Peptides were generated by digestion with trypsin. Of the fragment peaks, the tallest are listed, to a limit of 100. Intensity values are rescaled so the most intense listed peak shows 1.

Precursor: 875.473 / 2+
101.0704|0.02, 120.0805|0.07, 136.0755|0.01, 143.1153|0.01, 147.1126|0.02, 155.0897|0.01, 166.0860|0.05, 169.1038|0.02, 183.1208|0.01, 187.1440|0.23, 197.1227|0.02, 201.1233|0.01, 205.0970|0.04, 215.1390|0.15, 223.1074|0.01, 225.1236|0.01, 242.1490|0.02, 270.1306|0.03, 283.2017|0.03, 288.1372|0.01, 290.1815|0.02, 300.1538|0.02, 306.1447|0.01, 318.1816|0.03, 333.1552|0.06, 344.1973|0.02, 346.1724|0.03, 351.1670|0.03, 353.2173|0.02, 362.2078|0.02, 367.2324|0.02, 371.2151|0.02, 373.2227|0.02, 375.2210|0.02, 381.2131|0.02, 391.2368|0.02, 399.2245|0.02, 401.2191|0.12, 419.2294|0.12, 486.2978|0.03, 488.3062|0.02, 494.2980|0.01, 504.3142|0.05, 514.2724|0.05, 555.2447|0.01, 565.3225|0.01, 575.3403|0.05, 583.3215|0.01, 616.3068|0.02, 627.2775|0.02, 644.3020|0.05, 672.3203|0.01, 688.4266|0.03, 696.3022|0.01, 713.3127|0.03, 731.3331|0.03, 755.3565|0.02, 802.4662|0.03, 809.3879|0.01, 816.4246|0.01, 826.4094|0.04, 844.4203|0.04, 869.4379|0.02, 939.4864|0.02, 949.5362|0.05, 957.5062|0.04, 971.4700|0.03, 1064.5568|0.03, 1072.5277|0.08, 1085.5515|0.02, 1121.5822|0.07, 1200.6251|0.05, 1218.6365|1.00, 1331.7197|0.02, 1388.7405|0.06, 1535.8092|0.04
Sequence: TIFGLPGDFNLSLLDK
Est. probability: 0.99
Lower-ranked matches: nothing close
PTMs: none
Chemical formula: C82H128N18O24
Calculated monoisotopic mass: 1748.9349 Da
Matched intensity: 66%
Bonds covered: 13 of 15
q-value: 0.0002
Termini: one end was not made by the enzyme
Order not fixed by the main ion series: T1-I2, L14-D15
Ion assignments:
- 120.0805: Imm-F
- 147.1126: y1
- 187.1440: a2
- 201.1233: int. LS
- 205.0970: int. FG
- 215.1390: b2
- 318.1816: int. IFG
- 344.1973: b3-H2O
- 362.2078: b3
- 375.2210: y3
- 391.2368: a4
- 401.2191: b4-H2O
- 419.2294: b4
- 488.3062: y4
- 575.3403: y5
- 644.3020: int. PGDFNL
- 688.4266: y6
- 802.4662: y7
- 949.5362: y8
- 1064.5568: y9
- 1121.5822: y10
- 1200.6251: y11-H2O
- 1218.6365: y11
- 1331.7197: y12
- 1388.7405: y13
- 1535.8092: y14